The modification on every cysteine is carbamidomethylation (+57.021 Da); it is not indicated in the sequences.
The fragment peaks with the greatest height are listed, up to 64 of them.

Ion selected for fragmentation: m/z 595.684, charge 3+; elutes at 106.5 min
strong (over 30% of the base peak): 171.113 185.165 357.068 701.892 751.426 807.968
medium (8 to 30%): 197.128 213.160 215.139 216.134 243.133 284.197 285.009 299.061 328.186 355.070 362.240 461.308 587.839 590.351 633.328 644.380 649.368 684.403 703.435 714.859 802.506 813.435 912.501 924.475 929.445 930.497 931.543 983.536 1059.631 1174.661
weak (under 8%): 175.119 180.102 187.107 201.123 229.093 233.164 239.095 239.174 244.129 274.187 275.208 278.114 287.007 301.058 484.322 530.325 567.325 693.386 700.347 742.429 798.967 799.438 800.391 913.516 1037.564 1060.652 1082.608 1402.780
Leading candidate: AVLVDIDKEVIEVSKK (prob. 99%)
Molecular formula: C80H141N19O26 | Calculated monoisotopic mass: 1784.0295 Da | Explained intensity: 67% | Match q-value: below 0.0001 | Protein match: Polyamine aminopropyltransferase 1 (speE1, O66473) | Location: 104-119 | Organism: Aquifex aeolicus | Residues whose order the peaks leave open: A1-V2
Peak labels: 171.11 b2, 185.17 internal VL-CO, 187.11 internal VS, 213.16 internal VL, 215.14 internal IE-CO, 216.13 internal SK, 243.13 internal IE, 244.13 internal DK, 275.21 y2, 284.20 b3, 328.19 internal LVD, 362.24 y3, 461.31 y4, 530.33 y9 2+, 587.84 y10 2+, 590.35 y5, 644.38 y11 2+, 693.39 y12-NH3 2+, 701.89 y12 2+, 703.44 y6, 742.43 y13-H2O 2+, 751.43 y13 2+, 798.97 y14-H2O 2+, 802.51 y7, 807.97 y14 2+, 931.54 y8, 983.54 b9, 1059.63 y9, 1082.61 b10, 1174.66 y10, 1402.78 y12

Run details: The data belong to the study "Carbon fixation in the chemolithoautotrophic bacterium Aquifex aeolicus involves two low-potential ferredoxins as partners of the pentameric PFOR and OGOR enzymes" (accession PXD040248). Sample from Aquifex aeolicus. Enzyme used for proteolysis: trypsin. Instrument used: Q Exactive. Fragmentation used: HCD.